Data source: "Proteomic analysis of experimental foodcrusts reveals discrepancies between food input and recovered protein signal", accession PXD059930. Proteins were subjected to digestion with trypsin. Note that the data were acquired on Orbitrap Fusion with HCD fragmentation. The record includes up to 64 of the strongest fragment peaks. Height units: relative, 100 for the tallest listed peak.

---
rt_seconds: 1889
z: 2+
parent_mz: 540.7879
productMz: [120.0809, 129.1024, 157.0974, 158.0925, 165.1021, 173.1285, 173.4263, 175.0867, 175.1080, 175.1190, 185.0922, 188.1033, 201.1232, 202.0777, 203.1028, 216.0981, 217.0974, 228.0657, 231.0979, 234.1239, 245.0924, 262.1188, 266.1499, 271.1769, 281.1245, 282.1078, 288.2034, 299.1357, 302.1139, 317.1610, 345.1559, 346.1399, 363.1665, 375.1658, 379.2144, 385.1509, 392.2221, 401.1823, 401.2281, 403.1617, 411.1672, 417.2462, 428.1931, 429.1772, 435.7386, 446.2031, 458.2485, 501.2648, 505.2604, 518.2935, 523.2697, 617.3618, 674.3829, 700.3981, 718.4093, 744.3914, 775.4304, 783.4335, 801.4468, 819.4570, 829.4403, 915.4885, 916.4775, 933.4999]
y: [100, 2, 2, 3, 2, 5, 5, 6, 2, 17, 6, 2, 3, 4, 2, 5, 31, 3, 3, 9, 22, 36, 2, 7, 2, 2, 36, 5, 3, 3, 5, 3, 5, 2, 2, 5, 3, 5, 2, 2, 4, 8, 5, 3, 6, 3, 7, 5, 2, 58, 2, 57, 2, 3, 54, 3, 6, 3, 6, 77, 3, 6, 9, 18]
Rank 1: FNTTVTELR
Confidence: confident
Mods: none
Monoisotopic mass: 1079.5611 Da
Share of listed intensity explained: 82%
Precursor neutral mass: 1079.561 Da
Annotation: 120.0809 (imm. F) | 819.4570 (y7) | 518.2935 (y4) | 617.3618 (y5) | 718.4093 (y6) | 288.2034 (y2) | 262.1188 (b2) | 245.0924 (b2-NH3) | 933.4999 (y8) | 175.1190 (y1) | 916.4775 (y8-NH3) | 234.1239 (a2) | 417.2462 (y3) | 271.1769 (y2-NH3) | 458.2485 (y8-H2O²⁺) | 915.4885 (y8-H2O) | 801.4468 (y7-H2O) | 185.0922 (internal-TT-H2O) | 216.0981 (internal-NT) | 345.1559 (b3-H2O) | 363.1665 (b3) | 173.1285 (internal-TV-CO) | 501.2648 (y4-NH3) | 700.3981 (y6-H2O) | 446.2031 (b4-H2O) | 158.0925 (y1-NH3) | 346.1399 (b3-NH3) | 231.0979 (internal-TE) | 201.1232 (internal-TV) | 203.1028 (internal-TT) | 175.1080 (internal-TT-CO) | 401.2281 (y7-H2O²⁺) | 188.1033 (internal-NT-CO)